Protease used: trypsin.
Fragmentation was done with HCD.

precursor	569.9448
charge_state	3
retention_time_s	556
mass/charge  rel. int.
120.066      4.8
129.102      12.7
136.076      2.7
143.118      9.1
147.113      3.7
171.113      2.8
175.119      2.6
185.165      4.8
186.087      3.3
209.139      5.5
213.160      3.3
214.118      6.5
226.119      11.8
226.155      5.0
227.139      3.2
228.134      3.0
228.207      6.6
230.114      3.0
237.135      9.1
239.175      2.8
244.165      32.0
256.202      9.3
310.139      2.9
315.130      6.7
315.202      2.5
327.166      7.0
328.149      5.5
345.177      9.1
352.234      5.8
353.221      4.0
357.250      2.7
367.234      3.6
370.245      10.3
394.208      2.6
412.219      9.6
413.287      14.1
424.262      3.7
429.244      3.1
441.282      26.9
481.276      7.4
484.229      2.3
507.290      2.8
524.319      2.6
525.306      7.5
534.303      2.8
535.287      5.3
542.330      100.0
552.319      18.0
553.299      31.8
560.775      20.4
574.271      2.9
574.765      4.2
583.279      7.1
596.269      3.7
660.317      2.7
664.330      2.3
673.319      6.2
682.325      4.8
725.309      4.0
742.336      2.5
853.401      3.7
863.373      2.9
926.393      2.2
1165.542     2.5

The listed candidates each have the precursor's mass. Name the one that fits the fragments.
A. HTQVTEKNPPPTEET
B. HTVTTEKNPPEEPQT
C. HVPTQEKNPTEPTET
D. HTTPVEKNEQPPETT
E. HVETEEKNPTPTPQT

E; HVETEEKNPTPTPQT. b and y ions matched in the spectrum: 1 for A, 3 for B, 2 for C, 1 for D and 10 for E.

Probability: 99%
Fragment ions: {"y1": 120.066, "a2": 209.139, "y2-H2O": 230.114, "b2": 237.135, "y3-H2O": 327.166, "y3-NH3": 328.149, "y3": 345.177, "b8^2+": 484.229, "b10-H2O^2+": 574.271, "b10-NH3^2+": 574.765, "b10^2+": 583.279, "b5": 596.269, "b12-H2O^2+": 673.319, "b12^2+": 682.325, "b6": 725.309, "b7": 853.401, "b10": 1165.542}